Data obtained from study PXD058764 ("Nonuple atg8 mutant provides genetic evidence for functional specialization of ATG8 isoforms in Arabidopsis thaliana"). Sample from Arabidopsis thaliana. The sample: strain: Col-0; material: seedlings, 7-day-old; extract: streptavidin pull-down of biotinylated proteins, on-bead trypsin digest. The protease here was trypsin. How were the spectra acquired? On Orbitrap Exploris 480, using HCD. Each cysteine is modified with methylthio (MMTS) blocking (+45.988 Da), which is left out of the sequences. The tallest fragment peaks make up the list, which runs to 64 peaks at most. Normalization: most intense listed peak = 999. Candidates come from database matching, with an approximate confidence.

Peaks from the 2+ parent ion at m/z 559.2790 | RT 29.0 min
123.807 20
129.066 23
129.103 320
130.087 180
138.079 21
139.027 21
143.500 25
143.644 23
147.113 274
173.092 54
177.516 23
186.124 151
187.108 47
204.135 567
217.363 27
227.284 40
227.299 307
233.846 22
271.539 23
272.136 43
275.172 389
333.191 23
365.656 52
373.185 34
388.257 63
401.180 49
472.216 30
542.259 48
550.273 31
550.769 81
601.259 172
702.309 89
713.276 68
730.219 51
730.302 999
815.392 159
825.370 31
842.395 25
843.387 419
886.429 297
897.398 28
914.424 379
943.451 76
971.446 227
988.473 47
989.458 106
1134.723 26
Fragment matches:
129.066: internal AG
129.103: y_1-H2O
130.087: y_1-NH3
147.113: y_1
186.124: y_2-H2O
187.108: y_2-NH3
204.135: y_2
272.136: b_2
275.172: y_3
365.656: b_6++
373.185: a_3
388.257: y_4
401.180: b_3
472.216: b_4
550.273: parent-H2O++
550.769: parent-NH3++
601.259: b_5
702.309: a_6
713.276: b_6-NH3
730.302: b_6
815.392: a_7
825.370: b_7-H2O
843.387: b_7
886.429: a_8
897.398: b_8-NH3
914.424: b_8
943.451: a_9
971.446: b_9
Interpretation: RDEAEEIAGK
Confidence: confident, 99%
Formula: C45H76N14O19; Monoisotopic mass: 1116.5411 Da; Precursor error: +2.1 ppm; Cleavages seen: 8 of 9; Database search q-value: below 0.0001; Order taken from the database: R1-D2